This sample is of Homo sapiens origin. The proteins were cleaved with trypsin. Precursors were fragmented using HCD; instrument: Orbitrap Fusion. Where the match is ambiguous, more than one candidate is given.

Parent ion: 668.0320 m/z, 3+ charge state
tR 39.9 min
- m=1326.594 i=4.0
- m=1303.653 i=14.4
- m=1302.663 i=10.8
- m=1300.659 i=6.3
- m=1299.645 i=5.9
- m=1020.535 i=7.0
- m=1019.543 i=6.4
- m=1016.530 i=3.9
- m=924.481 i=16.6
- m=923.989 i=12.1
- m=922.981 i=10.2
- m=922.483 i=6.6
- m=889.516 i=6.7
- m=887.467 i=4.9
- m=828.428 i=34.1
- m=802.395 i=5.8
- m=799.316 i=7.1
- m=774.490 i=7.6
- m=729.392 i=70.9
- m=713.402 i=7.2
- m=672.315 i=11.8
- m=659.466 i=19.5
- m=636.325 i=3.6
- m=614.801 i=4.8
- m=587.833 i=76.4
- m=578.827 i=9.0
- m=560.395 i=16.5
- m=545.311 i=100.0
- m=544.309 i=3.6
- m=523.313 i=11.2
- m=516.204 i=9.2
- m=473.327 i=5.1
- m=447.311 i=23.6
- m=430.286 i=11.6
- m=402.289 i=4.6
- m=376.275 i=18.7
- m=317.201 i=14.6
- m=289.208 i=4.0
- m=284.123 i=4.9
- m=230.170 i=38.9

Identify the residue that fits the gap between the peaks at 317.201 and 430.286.
The gap comes to 113.085. The residue that fits is leucine or isoleucine (L/I), residue mass 113.084.

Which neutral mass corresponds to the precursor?
Subtract 1.00728 from the m/z and multiply the result by 3: 2001.074 Da.

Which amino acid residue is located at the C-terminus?
K (lysine).

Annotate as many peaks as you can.
y1 (376.275), y2 (447.311), y3 (560.395), y4 (659.466), y5 (774.490), y6 (889.516), y7++ (523.313), y8++ (587.833), y11++ (729.392), b1 (317.201), b2 (430.286), b3 (545.311), b5 (713.402), b6 (828.428), b9++ (614.801), b10++ (672.315), y8-H2O++ (578.827), b10-NH3 (1326.594), a1 (289.208), a2 (402.289), int DPA (284.123), int DERD (516.204), intact tag (230.170)

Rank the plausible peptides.
* (+229.16)-SLDPADERDDVLAK(+229.16) | 99%

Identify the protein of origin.
Transcriptional repressor p66-beta (GATAD2B, Q8WXI9), residues 17 to 30.

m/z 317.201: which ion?
m/z 317.201, ion b1, the first residue (S), charge 1+.

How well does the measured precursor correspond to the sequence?
The calculated m/z is 668.0334, so the error is -2.1 ppm.

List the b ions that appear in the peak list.
b1, b2, b3, b5, b6, b9 and b10.